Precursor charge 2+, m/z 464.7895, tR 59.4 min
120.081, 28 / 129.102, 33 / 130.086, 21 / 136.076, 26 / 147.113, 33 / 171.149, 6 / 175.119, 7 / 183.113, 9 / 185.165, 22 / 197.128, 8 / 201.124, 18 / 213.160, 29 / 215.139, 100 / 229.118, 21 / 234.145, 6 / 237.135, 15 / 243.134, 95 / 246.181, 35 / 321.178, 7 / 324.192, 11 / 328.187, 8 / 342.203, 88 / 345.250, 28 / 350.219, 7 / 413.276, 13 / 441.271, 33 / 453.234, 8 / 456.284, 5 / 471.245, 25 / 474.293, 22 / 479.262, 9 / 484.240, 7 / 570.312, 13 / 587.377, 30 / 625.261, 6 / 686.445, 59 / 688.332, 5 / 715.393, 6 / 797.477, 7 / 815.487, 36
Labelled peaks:
y1-H2O	129.102
y1-NH3	130.086
y1	147.113
int(VL-CO)	185.165
int(EV-CO)	201.124
int(VL)	213.160
a2	215.139
int(EV)	229.118
b2	243.134
y2	246.181
b3-H2O	324.192
int(EVV)	328.187
b3	342.203
y3	345.250
int(VLEV)	441.271
y4-H2O	456.284
int(EVLE)	471.245
y4	474.293
y5	587.377
y6	686.445
y7-H2O	797.477
y7	815.487
Best candidate: IEVLEVVK, firm, 99%
Mods: none; Chemical formula: C43H77N9O13; Calculated mass: 927.5641 Da; Precursor error: +0.4 ppm; Share of listed intensity explained: 80%; Bonds covered: 7 of 7; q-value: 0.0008; Neutral mass: 927.564 Da; Order not shown by the fragments: none
Likely also present: VHIEPMGFYSSK (3+), giving y2 234.145, b2 237.135, y3 321.178, b3 350.219, b4 479.262, y4 484.240, y6 688.332

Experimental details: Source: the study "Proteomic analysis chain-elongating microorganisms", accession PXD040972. Recorded for this sample: organism: Clostridium kluyveri-dominated enrichment culture; material: cell pellet; medium: mineral medium. Proteolytic enzyme: trypsin. The mass spectrometer used was Q Exactive, with HCD as the fragmentation method.